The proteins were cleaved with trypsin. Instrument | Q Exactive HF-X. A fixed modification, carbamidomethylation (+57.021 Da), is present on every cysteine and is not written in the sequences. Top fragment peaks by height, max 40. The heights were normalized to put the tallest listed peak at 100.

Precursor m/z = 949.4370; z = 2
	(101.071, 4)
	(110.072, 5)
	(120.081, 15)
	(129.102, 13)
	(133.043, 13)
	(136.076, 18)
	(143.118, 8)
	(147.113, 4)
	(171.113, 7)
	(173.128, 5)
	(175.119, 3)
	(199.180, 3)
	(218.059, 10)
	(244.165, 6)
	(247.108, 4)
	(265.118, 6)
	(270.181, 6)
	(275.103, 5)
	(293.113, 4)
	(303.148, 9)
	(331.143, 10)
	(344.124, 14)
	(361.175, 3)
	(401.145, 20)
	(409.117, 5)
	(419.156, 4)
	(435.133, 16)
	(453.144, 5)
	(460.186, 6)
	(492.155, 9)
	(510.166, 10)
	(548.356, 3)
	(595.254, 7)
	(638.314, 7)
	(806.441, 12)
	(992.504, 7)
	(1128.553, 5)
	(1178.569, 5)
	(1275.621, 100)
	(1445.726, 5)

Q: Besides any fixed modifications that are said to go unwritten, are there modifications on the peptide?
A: Nope.

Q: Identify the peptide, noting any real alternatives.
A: EYCGIPGEADEELLRF (very strong)

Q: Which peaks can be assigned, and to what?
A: imm F = 120.081, imm C(cam) = 133.043, imm Y = 136.076, internal-GI-28 = 143.118, internal-GI = 171.113, internal-CG = 218.059, a2 = 265.118, b2-18 = 275.103, b2 = 293.113, internal-CGI = 331.143, b3-18 = 435.133, b3 = 453.144, b4-18 = 492.155, b4 = 510.166, y4 = 548.356, y11^2 = 638.314, y6 = 806.441, y8 = 992.504, y10 = 1178.569, y11 = 1275.621, y13 = 1445.726

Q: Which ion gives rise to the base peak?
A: At m/z 1275.621: y11, corresponding to the last 11 residues (PGEADEELLRF), charge 1+.

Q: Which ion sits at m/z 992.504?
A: That's y8 at m/z 992.504, in other words the last 8 residues (ADEELLRF), charge 1+.

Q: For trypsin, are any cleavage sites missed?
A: Missed sites: 1, after R15.

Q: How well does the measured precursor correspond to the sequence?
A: The error is +1.6 ppm relative to the theoretical m/z of 949.4355.